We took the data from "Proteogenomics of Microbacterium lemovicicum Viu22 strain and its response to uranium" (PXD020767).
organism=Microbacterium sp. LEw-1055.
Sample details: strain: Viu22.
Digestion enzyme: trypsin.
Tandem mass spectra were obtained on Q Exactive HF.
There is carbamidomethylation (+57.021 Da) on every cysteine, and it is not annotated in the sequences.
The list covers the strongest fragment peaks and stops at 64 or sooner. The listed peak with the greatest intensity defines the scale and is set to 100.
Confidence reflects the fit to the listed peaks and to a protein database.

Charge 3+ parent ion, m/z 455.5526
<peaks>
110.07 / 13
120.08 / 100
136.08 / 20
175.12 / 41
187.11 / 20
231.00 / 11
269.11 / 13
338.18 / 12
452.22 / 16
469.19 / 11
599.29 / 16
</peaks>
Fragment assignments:
120.08  Imm-F
175.12  y1
136.08  Imm-Y
452.22  y3
599.29  y4
110.07  Imm-H
269.11  b2
338.18  y2
469.19  b4
Assignment: MHEAPSIFNYR, near certain
Molecular formula: C61H89N17O17S | Monoisotopic mass: 1363.6343 Da | Mass error: +1.2 ppm | Neutral mass: 1363.636 Da | Order not shown by the fragments: M1-H2, E3-A4, P5-I7